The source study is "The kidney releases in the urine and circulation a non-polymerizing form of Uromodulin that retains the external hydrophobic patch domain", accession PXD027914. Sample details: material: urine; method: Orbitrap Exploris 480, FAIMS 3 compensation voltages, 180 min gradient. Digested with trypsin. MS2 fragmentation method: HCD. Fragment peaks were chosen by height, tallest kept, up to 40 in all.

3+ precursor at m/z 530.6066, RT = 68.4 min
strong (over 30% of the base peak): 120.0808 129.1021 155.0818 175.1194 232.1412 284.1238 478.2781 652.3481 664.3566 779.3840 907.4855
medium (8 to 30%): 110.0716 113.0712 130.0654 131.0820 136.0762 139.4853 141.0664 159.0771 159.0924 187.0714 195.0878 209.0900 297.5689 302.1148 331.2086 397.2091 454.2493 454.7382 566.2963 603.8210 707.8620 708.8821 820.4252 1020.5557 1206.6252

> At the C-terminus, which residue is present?
Arginine, R.

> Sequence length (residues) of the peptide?
A total of 14 residues.

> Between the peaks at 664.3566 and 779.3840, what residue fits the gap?
The gap amounts to 115.0274; the matching residue is aspartate (D) at residue mass 115.0269.

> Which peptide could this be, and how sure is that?
ASQPGELKDWFVGR, probability 99%

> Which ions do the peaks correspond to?
120.0808 is Imm-F; 131.0820 is a2; 141.0664 is b2-H2O; 155.0818 is int. PG; 159.0771 is b2; 159.0924 is Imm-W; 175.1194 is y1; 187.0714 is int. GE; 232.1412 is y2; 284.1238 is int. PGE; 302.1148 is int. DW; 331.2086 is y3; 397.2091 is b8-H2O++; 454.2493 is y7++; 478.2781 is y4; 566.2963 is y9-H2O++; 603.8210 is y10++; 652.3481 is y11++; 664.3566 is y5; 707.8620 is y12-NH3++; 779.3840 is y6; 907.4855 is y7; 1020.5557 is y8; 1206.6252 is y10

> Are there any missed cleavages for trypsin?
Missed cleavages: 1; C-terminal to K8.

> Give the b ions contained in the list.
b2.